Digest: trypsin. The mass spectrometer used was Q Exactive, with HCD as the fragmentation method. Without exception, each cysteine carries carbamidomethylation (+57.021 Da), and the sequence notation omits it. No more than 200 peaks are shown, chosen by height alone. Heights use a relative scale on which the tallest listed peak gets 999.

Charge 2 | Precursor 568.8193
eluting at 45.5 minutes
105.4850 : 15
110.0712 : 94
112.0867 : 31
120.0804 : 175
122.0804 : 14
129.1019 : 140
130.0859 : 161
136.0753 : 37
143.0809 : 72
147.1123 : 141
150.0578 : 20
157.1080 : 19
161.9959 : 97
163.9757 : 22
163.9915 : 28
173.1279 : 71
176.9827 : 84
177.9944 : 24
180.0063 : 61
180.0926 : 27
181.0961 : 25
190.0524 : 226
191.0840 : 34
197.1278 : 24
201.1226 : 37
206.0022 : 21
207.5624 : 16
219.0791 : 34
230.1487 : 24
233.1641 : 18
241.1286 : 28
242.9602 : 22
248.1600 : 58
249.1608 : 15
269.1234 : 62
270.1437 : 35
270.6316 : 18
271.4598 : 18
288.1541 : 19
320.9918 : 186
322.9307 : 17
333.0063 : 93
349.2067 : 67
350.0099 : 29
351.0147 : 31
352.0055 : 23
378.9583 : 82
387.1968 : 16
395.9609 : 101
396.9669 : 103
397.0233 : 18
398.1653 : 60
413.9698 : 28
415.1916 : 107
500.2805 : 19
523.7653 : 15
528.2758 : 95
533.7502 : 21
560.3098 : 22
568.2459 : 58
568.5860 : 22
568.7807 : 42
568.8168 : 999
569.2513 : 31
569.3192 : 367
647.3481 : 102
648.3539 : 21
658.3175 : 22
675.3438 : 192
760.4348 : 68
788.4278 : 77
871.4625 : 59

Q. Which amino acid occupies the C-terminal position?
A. Lysine, i.e. K.

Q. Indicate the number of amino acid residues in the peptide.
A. It contains 9 residues.

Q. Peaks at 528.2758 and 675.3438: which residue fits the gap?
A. A residue mass of 147.0684, that of phenylalanine (F), matches the observed gap of 147.0680.

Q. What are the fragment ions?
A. 147.11 = y1 +K; 248.16 = y2 +T; 349.21 = y3 +T; 415.19 = b3 +REE; 528.28 = b4 +I; 675.34 = b5 +F; 788.43 = b6 +I; 129.10 = y1-18; 130.09 = y1-17; 230.15 = y2-18; 269.12 = b2-17; 398.17 = b3-17; 658.32 = b5-17; 871.46 = b7-18; 387.20 = a3; 500.28 = a4; 647.35 = a5; 760.43 = a6; 560.31 = prec-17^2; 568.82 = prec^2; 112.09 = immonium R-17; 120.08 = immonium F; 249.16 = y2 M+1; 569.32 = prec^2 M+1; 648.35 = a5 M+1

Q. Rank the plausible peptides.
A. REEIFITTK [99%]